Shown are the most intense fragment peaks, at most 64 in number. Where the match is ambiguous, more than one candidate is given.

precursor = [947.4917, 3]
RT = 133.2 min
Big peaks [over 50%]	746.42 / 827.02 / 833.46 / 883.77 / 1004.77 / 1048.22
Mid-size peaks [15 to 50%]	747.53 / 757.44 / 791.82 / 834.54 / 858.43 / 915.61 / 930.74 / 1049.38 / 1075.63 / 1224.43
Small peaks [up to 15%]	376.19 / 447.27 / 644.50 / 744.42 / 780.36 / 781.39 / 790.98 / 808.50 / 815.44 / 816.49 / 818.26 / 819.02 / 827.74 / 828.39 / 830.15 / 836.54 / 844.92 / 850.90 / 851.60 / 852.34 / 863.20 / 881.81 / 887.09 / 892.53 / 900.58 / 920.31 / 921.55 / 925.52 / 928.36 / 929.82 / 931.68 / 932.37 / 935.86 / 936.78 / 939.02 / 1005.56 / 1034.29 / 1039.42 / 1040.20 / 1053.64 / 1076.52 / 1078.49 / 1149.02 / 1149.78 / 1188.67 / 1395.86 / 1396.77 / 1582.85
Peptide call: [+229.1629]-M[+15.9949]FQQAVDDSQWAIELSPTTAK[+229.1629] [0.90]
PTMs: a TMT 6/10/11-plex tag on the N-terminus, oxidation on M1 and a TMT 6/10/11-plex tag on K21 | Monoisotopic mass: 2839.4468 Da | Error: +2.3 ppm | Share of listed intensity explained: 58% | From protein: Stress-induced-phosphoprotein 1 (PAPYR_2912, A0ABQ8UND4) | Protein positions: 60-80 | Order not shown by the fragments: M1-Q4, V6-Q10, E14-L15, P17-T19
What each peak is: y1 +K[+229.1629] at 376.19 | y2 +A at 447.27 | y5 +PTT at 746.42 | y6 +S at 833.46 | y8 +EL at 1075.63 | y9 +I at 1188.67 | b4 at 780.36 | b5 +A at 851.60 | b10 at 1395.86 | b11^2+ +W at 791.82 | b12^2+ +A at 827.02 | b13^2+ +I at 883.77 | b15^2+ +EL at 1004.77 | b16^2+ +S at 1048.22 | y6-H2O at 815.44 | y6-NH3 at 816.49 | b6-H2O at 932.37 | b14-H2O^2+ at 939.02 | y5 isotope at 747.53 | y6 isotope at 834.54 | y8 isotope at 1076.52 | b10 isotope at 1396.77

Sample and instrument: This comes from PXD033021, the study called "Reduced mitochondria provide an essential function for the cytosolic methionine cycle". The sample is from Paratrimastix pyriformis. Experimental condition: material: cells; tmt channels: differential centrifugation subcellular fractions (LOPIT). Proteins were subjected to digestion with trypsin. Spectra from Orbitrap Fusion, fragmentation method CID. Low-resolution MS/MS; allow 0.5 m/z on fragment masses.